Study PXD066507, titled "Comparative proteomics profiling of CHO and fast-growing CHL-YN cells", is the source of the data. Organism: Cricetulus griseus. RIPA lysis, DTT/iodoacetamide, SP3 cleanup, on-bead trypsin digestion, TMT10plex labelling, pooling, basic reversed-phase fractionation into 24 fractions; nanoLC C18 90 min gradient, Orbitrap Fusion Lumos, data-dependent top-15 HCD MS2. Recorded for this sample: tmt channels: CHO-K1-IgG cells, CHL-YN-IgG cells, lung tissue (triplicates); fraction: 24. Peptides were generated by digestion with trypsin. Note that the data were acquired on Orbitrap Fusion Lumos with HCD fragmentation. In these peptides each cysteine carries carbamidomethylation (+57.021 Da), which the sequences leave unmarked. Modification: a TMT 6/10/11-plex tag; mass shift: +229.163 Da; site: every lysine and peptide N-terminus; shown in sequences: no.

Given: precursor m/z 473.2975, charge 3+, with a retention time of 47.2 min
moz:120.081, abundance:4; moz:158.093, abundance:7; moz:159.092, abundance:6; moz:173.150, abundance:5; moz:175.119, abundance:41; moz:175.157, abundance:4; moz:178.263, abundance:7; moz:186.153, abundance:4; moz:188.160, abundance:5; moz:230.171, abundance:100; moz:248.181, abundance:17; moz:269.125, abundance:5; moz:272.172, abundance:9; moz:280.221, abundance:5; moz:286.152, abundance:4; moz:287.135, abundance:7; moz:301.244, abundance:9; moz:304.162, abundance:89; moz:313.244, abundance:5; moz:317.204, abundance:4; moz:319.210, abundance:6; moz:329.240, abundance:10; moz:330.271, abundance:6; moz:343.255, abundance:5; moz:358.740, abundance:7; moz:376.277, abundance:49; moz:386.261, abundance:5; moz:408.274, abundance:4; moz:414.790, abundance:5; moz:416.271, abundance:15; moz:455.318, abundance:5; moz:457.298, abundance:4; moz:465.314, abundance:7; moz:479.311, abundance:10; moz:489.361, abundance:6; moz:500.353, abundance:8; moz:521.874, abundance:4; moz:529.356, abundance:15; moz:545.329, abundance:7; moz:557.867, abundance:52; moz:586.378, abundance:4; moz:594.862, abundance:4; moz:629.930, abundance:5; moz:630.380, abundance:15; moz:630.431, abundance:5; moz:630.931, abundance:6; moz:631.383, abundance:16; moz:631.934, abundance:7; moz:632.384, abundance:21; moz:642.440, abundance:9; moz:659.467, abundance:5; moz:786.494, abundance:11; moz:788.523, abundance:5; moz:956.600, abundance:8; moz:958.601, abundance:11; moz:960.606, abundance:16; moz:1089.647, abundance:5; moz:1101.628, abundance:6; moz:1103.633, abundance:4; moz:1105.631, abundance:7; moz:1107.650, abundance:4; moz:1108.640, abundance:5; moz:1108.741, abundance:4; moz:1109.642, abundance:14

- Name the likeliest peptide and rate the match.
  VSLLKDER
Probability: 99%

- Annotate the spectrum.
  175.12 -> y1+; 304.16 -> y2+; 1089.65 -> y7+; 545.33 -> y7++; 329.24 -> b1+; 416.27 -> b2+; 529.36 -> b3+; 642.44 -> b4+; 500.35 -> b5++; 557.87 -> b6++; 158.09 -> y1-NH3+; 286.15 -> y2-H2O+; 287.14 -> y2-NH3+; 301.24 -> a1+; 586.38 -> int(LKD); 230.17 -> cleaved tag

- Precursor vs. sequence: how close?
  theoretical_mz=473.2975; error=0.0 ppm.

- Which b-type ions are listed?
  b1, b2, b3, b4, b5 and b6.

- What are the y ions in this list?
  y1, y2 and y7.

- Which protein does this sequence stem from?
  U3 small nucleolar ribonucleoprotein protein MPP10 (Mphosph10, A0A061IAD5), residues 627 to 634 (not unique: other genes encoding it, 1).